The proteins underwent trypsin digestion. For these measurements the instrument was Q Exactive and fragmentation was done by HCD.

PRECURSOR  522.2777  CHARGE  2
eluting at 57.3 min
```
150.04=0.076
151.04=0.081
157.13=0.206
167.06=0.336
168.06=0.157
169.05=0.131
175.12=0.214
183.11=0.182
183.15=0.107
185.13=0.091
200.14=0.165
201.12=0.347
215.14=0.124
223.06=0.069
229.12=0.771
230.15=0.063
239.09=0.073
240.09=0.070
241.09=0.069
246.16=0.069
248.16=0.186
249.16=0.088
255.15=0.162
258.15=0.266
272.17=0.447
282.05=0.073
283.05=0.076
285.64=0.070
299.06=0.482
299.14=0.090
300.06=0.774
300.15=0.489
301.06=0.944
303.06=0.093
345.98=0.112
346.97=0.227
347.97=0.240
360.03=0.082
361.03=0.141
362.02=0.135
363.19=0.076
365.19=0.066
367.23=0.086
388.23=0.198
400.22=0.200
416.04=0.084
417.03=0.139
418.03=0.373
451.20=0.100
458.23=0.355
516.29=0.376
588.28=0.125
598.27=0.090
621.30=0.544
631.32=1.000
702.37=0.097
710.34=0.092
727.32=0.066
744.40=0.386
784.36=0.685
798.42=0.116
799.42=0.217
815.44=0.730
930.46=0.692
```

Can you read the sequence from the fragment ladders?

The precursor ion at m/z 522.2777 carries charge 2+, so its neutral mass is 1042.541 Da.

Take water plus a proton (19.018) as the start and read the y series from the C-terminus:
y1 175.12: +156.10 = R
y2 246.16: +71.04 = A
y4 388.23: +142.07 = a gap consistent with A + A
y5 516.29: +128.06 = Q
y6 631.32: +115.03 = D
y7 744.40: +113.08 = L/I
y8 815.44: +71.04 = A
y9 930.46: +115.02 = D
From the final y ion to the full peptide (MH+): 113.09 = L/I

b ions, from the N-terminus, starting at a proton (1.007):
b2 229.12: +228.11 = a gap that fits D + L/I, or E + V, or M + P (order open)
b3 300.15: +71.03 = A

Partial sequence: LDALDQ<142.07>AR. Leu and Ile weigh the same, so both are written L.

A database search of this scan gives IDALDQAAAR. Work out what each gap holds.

The gap of 142.07 is AA, calculated 142.074.
Peptide mass: 1042.541 Da (calculated).

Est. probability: 0.99
Peak assignments:
175.12	y1
201.12	a2
229.12	b2
246.16	y2
300.15	b3
388.23	y4
516.29	y5
631.32	y6
710.34	b7-17
744.40	y7
798.42	y8-17
815.44	y8
930.46	y9